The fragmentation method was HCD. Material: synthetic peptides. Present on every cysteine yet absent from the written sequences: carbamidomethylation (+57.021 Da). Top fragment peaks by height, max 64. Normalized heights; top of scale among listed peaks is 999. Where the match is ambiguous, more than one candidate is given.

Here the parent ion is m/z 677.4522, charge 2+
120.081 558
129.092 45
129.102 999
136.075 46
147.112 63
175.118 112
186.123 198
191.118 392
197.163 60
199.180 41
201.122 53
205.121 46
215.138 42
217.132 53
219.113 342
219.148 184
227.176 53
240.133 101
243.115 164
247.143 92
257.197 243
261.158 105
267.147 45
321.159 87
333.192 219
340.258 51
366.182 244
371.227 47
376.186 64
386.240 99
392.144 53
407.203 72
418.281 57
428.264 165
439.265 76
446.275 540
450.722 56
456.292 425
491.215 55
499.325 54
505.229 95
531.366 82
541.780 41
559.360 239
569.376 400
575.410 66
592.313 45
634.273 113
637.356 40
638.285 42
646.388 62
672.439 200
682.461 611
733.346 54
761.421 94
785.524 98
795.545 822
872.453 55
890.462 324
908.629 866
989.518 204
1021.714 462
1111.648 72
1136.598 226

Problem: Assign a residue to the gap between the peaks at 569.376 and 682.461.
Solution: The step is 113.085; leucine or isoleucine (L/I) has residue mass 113.084 and matches it.

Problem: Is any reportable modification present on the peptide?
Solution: No modification to report.

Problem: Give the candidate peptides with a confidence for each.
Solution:
  FGKLLLLLPALR (very high)

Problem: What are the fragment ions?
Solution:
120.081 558 F immonium
129.092 45 none
129.102 999 none
136.075 46 none
147.112 63 none
175.118 112 y(1)
186.123 198 internal GK
191.118 392 none
197.163 60 none
199.180 41 internal LL-CO
201.122 53 none
205.121 46 none
215.138 42 none
217.132 53 none
219.113 342 none
219.148 184 none
227.176 53 internal LL
240.133 101 none
243.115 164 none
247.143 92 none
257.197 243 none
261.158 105 none
267.147 45 none
321.159 87 none
333.192 219 b(3)
340.258 51 internal LLL
366.182 244 none
371.227 47 none
376.186 64 none
386.240 99 none
392.144 53 none
407.203 72 none
418.281 57 a(4)
428.264 165 b(4)-H2O
439.265 76 y(4)-NH3
446.275 540 b(4)
450.722 56 none
456.292 425 y(4)
491.215 55 none
499.325 54 none
505.229 95 none
531.366 82 a(5)
541.780 41 none
559.360 239 b(5)
569.376 400 y(5)
575.410 66 y(10)++
592.313 45 none
634.273 113 none
637.356 40 none
638.285 42 none
646.388 62 none
672.439 200 b(6)
682.461 611 y(6)
733.346 54 none
761.421 94 none
785.524 98 b(7)
795.545 822 y(7)
872.453 55 none
890.462 324 none
908.629 866 y(8)
989.518 204 none
1021.714 462 y(9)
1111.648 72 none
1136.598 226 none

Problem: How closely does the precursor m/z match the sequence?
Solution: Referenced to the computed m/z of 677.4527, the error is -0.7 ppm.